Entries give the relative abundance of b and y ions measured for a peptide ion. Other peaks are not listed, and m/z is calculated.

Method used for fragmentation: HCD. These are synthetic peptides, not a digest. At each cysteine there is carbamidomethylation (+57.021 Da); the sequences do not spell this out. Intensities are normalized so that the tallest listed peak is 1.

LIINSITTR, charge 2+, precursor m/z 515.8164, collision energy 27
175.119	0.020 [y1]
227.175	0.540 [b2]
276.167	0.020 [y2]
340.259	0.040 [b3]
377.214	0.090 [y3]
402.732	0.110 [y7++]
454.302	0.010 [b4]
459.274	0.020 [y8++]
490.298	0.080 [y4]
541.334	0.020 [b5]
577.330	0.200 [y5]
691.373	0.500 [y6]
804.457	1.000 [y7]
917.541	0.050 [y8]

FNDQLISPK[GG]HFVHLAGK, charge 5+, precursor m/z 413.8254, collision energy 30
147.113	0.340 [y1]
204.134	0.450 [y2]
262.119	0.550 [b2]
263.161	0.270 [y5++]
275.171	0.660 [y3]
312.695	0.060 [y6++]
377.146	0.520 [b3]
386.229	0.130 [y7++]
388.255	0.500 [y4]
416.572	0.830 [y10+++]
445.582	0.870 [y11+++]
454.759	0.270 [y8++]
483.277	0.060 [y12+++]
505.204	0.560 [b4]
525.314	0.480 [y5]
575.828	0.280 [y9++]
618.288	0.230 [b5]
621.328	0.200 [b15+++]
624.354	1.000 [y10++]
667.870	0.780 [y11++]
724.412	0.190 [y12++]
771.451	0.230 [y7]
908.510	0.310 [y8]

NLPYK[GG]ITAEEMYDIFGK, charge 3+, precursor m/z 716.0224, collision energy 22
147.113	0.010 [y1]
204.134	0.020 [y2]
228.134	0.190 [b2]
325.187	0.020 [b3]
351.203	0.030 [y3]
579.314	0.030 [y5]
637.325	0.020 [b10++]
742.377	0.070 [y6]
829.908	0.020 [y13++]
843.472	0.010 [b6]
873.417	0.050 [y7]
911.440	0.030 [y14++]
959.966	1.000 [y15++]
1002.460	0.040 [y8]
1131.503	0.030 [y9]
1202.540	0.020 [y10]
1303.588	0.020 [y11]

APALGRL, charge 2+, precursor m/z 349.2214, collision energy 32
169.097	0.230 [b2]
240.134	0.030 [b3]
313.703	0.320 [y6++]
345.224	0.240 [y3]
458.309	0.450 [y4]
529.346	1.000 [y5]
626.398	0.130 [y6]

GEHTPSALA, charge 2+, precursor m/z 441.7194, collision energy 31
203.139	0.326 [y2]
305.135	0.012 [b6++]
324.130	0.291 [b3]
340.654	0.058 [b7++]
425.178	1.000 [b4]
609.263	0.140 [b6]
680.300	0.965 [b7]
793.384	0.116 [b8]